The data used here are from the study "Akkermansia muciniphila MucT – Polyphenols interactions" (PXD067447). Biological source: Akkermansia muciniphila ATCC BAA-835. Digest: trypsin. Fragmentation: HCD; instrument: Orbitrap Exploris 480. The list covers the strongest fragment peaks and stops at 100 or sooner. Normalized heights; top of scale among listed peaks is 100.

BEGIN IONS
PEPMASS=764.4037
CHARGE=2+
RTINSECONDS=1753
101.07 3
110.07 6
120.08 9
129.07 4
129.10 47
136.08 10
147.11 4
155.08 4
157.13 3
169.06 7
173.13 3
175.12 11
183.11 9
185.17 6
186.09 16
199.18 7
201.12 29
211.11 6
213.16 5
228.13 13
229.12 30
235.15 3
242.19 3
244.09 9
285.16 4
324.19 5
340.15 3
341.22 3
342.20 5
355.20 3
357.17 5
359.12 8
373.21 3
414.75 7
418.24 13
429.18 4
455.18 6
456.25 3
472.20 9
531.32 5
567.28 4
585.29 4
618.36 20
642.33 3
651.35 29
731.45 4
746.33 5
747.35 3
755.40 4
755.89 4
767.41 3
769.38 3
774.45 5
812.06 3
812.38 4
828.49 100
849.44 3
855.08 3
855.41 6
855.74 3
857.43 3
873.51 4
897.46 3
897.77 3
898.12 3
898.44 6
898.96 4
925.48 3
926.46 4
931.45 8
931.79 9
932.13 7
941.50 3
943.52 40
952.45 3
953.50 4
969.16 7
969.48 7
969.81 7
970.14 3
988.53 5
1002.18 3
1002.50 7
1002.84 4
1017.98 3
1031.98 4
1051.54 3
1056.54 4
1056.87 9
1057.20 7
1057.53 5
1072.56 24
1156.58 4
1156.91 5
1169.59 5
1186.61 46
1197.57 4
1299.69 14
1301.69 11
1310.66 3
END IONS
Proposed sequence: EVINEDPISISGVR
Estimated probability: 99%
PTMs: none | Molecular formula: C65H110N18O24 | Mass error: -0.8 ppm | Matched intensity: 52% | Bonds covered: 10 of 13 | From protein: DNA gyrase subunit B (gyrB, B2URM5) | Location: 253-266
Ions assigned:
175.12	y1
418.24	y4
531.32	y5
618.36	y6
731.45	y7
828.49	y8
414.75	y8^2+
943.52	y9
1072.56	y10
1186.61	y11
1299.69	y12
229.12	b2
342.20	b3
456.25	b4
585.29	b5
1169.59	y11-NH3
211.11	b2-H2O
324.19	b3-H2O
567.28	b5-H2O
201.12	a2
755.40	precursor-H2O^2+
755.89	precursor-NH3^2+
185.17	VI-CO internal
213.16	VI internal
228.13	IN internal
244.09	NE internal
357.17	INE internal
359.12	NED internal
472.20	INED internal